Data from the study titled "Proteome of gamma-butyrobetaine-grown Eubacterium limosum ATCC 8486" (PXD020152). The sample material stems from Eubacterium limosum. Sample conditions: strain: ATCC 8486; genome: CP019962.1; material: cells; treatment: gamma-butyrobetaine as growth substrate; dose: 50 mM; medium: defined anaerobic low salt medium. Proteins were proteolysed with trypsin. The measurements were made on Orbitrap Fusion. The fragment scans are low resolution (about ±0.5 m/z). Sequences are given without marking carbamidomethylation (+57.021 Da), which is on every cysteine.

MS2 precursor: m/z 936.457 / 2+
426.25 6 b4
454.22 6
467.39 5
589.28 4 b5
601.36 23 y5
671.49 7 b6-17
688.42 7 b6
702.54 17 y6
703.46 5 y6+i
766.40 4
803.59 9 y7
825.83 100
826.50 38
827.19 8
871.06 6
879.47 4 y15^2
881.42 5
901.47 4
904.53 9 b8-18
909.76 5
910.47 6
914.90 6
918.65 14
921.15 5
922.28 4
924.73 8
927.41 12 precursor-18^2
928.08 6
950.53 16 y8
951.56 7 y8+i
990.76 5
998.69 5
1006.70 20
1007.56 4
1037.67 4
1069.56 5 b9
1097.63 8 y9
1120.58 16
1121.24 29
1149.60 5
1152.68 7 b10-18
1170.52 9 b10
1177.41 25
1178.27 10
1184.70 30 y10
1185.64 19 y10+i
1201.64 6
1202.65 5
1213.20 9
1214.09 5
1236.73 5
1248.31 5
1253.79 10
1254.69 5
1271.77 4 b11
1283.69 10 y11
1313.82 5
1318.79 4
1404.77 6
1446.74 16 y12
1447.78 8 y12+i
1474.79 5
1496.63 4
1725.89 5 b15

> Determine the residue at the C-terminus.
That is lysine (K).

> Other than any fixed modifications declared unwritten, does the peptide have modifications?
No, none to report.

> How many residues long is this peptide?
A total of 16 residues.

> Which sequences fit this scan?
NPDVYVSFFTTPDEIK, high

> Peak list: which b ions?
b4, b5, b6, b9, b10, b11 and b15.

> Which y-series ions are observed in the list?
y5, y6, y7, y8, y9, y10, y11, y12 and y15.